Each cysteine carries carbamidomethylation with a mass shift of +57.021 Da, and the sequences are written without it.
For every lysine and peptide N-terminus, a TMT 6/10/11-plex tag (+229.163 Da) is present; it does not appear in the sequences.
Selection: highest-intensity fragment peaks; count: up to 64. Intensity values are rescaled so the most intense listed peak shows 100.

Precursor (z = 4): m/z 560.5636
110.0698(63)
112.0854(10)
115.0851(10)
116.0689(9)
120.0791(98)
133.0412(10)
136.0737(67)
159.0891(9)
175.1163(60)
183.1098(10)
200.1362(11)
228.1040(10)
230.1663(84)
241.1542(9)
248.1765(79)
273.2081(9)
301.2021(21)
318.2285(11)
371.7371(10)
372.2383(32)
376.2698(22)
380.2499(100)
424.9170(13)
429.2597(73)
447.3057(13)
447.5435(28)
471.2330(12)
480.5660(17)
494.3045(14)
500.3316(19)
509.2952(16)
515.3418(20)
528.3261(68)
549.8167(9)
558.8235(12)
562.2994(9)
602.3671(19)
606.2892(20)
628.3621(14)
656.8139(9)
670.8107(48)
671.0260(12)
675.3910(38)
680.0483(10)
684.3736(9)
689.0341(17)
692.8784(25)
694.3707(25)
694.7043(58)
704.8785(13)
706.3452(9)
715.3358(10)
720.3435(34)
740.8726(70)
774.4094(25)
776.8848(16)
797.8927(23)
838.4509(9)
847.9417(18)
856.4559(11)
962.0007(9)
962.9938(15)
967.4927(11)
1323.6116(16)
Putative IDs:
#1 AQVFYERELDNLKR (99%)
PTMs: only the fixed ones
Calculated monoisotopic mass: 2238.2526 Da
Mass error: -12.2 ppm
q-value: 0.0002
Source protein: Family with sequence similarity 184, member A (Fam184a, E9PW83)
Species: Mus musculus
Residues the ladder does not order: L9-D10, L12-K13
Peak assignments: 380.2499 -> y(4)²⁺, 120.0791 -> F immonium, 230.1663 -> whole tag, 429.2597 -> b(2), 740.8726 -> b(10)²⁺, 528.3261 -> b(3), 136.0737 -> Y immonium, 175.1163 -> y(1), 675.3910 -> b(4), 774.4094 -> y(10)-NH3²⁺, 692.8784 -> y(9)-NH3²⁺, 797.8927 -> b(11)²⁺, 301.2021 -> b(1), 515.3418 -> y(2)-NH3, 500.3316 -> a(3), 847.9417 -> y(11)-NH3²⁺, 494.3045 -> y(6)²⁺, 628.3621 -> y(8)-NH3²⁺, 424.9170 -> y(8)³⁺, 558.8235 -> y(7)²⁺, 856.4559 -> y(11)²⁺, 967.4927 -> b(6), 371.7371 -> y(4)-NH3²⁺, 112.0854 -> R-NH3 immonium, 562.2994 -> b(7)²⁺, 838.4509 -> b(5), 273.2081 -> a(1), 549.8167 -> y(7)-H2O²⁺

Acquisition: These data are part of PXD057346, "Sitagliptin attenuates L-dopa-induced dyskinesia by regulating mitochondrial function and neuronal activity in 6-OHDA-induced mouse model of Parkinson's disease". This one is from Mus musculus. Sample conditions: run type: fraction series; material: striatum; mixed conditions: vehicle + L-dopa and sitagliptin + L-dopa; fraction: fraction 07. The digesting enzyme was trypsin. Instrument used: Orbitrap Exploris 240. Fragmentation used: HCD.